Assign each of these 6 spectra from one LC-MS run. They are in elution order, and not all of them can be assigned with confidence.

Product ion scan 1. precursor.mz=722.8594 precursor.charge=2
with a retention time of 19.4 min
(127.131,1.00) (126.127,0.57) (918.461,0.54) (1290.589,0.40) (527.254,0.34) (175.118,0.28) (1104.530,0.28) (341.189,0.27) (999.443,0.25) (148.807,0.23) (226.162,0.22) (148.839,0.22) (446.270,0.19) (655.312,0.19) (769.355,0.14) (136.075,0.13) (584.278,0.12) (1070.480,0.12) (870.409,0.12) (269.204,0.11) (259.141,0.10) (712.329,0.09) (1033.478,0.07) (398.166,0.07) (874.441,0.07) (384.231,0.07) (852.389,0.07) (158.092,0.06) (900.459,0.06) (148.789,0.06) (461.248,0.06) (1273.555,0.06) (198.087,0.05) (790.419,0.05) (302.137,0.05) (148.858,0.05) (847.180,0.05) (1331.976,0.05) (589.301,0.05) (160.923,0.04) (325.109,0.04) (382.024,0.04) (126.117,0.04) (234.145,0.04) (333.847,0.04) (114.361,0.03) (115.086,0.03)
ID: unidentified

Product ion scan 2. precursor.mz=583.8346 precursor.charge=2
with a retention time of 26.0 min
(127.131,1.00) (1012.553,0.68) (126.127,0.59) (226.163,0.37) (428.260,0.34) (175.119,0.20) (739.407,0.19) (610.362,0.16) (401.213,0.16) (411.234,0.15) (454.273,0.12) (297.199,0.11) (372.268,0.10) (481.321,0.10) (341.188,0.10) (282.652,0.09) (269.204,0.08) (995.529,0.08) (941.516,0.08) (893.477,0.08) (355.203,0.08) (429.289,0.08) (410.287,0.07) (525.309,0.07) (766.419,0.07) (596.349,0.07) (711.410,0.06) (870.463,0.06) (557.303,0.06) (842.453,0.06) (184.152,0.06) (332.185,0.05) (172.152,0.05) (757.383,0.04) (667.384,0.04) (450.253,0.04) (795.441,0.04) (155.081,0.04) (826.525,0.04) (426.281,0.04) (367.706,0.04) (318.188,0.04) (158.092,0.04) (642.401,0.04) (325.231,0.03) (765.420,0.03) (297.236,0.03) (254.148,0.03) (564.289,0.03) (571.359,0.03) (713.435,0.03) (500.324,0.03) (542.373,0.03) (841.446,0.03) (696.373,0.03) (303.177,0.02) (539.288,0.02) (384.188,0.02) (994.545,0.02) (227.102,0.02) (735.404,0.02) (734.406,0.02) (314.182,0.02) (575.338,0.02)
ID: none found

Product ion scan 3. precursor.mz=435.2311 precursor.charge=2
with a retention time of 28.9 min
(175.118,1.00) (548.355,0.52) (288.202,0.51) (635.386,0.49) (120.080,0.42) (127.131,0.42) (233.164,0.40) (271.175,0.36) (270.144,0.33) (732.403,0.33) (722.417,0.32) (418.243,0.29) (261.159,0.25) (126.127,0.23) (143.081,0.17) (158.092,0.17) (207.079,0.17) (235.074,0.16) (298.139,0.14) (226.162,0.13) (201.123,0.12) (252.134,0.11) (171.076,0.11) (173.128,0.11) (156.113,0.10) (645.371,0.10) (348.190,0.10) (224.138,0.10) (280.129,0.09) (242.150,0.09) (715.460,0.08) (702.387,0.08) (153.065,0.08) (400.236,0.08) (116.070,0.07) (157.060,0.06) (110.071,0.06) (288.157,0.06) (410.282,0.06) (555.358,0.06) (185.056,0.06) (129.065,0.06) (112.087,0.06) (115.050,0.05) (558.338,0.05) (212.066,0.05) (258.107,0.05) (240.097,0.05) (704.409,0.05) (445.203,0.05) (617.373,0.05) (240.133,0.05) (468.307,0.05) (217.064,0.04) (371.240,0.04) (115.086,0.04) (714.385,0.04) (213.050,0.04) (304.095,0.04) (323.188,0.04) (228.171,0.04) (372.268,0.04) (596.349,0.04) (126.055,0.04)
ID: M[+15.9949]SSLFLR (fairly confident)
Modified residues: oxidation on M1 | Intensity explained: 64% | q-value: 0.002 | Protein: Proline--tRNA ligase (proS, A0AA45L491) | Order taken from the database: L4-F5
Peak assignments: 175.12 y1, 288.20 y2, 548.36 y4, 635.39 y5, 722.42 y6, 235.07 b2, 158.09 y1-NH3, 271.18 y2-NH3, 418.24 y3-NH3, 617.37 y5-H2O, 704.41 y6-H2O, 171.08 b2-CH4SO, 217.06 b2-H2O, 258.11 b3-CH4SO, 304.10 b3-H2O, 207.08 a2, 173.13 SL-CO internal, 201.12 SL internal, 233.16 LF-CO internal, 261.16 LF internal, 270.14 SSL-H2O internal, 288.16 SSL internal, 348.19 SLF internal, 112.09 R-NH3 immonium, 120.08 F immonium

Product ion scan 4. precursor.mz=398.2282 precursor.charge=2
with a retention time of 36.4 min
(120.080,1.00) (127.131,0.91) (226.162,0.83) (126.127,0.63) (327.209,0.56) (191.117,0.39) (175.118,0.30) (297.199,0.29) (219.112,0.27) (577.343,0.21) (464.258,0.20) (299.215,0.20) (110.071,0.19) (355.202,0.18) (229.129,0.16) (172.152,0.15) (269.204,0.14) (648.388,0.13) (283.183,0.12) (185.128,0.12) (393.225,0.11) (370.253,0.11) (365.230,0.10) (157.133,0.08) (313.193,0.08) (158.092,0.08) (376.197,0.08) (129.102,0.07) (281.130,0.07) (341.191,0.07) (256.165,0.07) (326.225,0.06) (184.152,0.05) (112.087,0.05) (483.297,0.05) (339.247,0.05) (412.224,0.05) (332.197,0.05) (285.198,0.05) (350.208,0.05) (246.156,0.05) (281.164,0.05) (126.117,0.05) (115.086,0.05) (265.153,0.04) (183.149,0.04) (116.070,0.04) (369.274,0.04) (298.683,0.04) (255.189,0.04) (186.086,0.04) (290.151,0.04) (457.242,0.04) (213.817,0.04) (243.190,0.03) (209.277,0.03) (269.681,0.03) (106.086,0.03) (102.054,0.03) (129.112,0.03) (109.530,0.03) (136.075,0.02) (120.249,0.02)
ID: FALAFAR (fairly confident)
Modified residues: none | Intensity explained: 35% | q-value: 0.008 | Protein: Proline iminopeptidase (pip, A0AA45R745) | Order taken from the database: none
Peak assignments: 175.12 y1, 246.16 y2, 393.23 y3, 464.26 y4, 577.34 y5, 648.39 y6, 219.11 b2, 332.20 b3, 158.09 y1-NH3, 229.13 y2-NH3, 376.20 y3-NH3, 191.12 a2, 256.17 ALA internal, 290.15 AFA internal, 112.09 R-NH3 immonium, 120.08 F immonium, 129.11 R immonium

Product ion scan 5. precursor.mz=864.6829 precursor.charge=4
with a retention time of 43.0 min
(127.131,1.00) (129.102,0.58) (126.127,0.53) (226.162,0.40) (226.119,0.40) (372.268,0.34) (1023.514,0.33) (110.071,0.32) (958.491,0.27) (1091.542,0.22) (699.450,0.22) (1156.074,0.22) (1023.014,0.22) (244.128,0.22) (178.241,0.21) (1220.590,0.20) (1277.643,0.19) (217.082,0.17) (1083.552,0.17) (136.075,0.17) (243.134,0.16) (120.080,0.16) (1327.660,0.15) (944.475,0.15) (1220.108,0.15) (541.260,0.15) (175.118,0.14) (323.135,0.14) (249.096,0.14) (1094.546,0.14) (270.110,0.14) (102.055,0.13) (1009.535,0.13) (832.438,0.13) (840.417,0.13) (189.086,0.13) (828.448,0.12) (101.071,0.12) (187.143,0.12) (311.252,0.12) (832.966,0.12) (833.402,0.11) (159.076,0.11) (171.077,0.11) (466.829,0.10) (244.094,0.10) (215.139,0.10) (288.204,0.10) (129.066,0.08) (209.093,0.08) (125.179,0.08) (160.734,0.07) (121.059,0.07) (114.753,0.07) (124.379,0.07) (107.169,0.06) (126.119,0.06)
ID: none found

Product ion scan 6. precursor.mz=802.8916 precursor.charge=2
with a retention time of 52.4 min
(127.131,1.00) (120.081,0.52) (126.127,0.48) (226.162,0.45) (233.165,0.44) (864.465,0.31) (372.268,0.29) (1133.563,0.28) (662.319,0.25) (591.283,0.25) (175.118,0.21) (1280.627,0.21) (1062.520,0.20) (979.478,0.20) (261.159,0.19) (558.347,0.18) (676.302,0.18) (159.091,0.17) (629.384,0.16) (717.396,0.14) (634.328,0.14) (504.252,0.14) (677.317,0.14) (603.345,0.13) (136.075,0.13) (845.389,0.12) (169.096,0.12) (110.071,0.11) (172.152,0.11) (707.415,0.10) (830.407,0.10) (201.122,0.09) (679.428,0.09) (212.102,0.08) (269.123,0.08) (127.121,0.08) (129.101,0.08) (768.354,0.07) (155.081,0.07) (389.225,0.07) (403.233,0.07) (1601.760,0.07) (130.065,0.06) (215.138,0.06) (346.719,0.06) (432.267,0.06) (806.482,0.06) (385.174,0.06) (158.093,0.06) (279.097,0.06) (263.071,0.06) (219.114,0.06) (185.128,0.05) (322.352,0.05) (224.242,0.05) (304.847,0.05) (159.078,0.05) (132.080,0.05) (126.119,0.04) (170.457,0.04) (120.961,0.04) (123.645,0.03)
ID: FLFAM[+15.9949]DFNSLVER (fairly confident)
Modified residues: oxidation on M5 | Intensity explained: 32% | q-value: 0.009 | Protein: Glycosyltransferase family 4 protein (KCV87_20190, A0AA45L2Y1) | Order taken from the database: F1-L2, F3-M5, S9-L10, V11-E12
Peak assignments: 175.12 y1, 403.23 y3, 603.35 y5, 717.40 y6, 864.47 y7, 979.48 y8, 261.16 b2, 158.09 y1-NH3, 1062.52 y9-CH4SO, 1133.56 y10-CH4SO, 1280.63 y11-CH4SO, 233.17 a2, 120.08 F immonium

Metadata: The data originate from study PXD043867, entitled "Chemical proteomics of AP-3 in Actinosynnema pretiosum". Source species: Actinosynnema pretiosum. The study asks which proteins of the ansamitocin P-3 (AP-3) producer Actinosynnema pretiosum bind its own product. Cell lysates were photo-crosslinked with an AP-3-derived diazirine-alkyne probe (QG-YNE) or a control probe lacking AP-3 (dead-YNE), enriched on streptavidin, and compared by TMT 2-plex in three assays with different UV exposure times. Conditions of this sample: strain: ATCC 31280; material: mycelium cell lysate; genotype: wild type; extract: photoaffinity probe pull-down, streptavidin enrichment; tmt mix: dead-YNE control probe (126) and QG-YNE AP-3 probe (127). Cleaved with trypsin. Fragmentation was carried out by HCD, with Orbitrap Fusion Lumos as the instrument.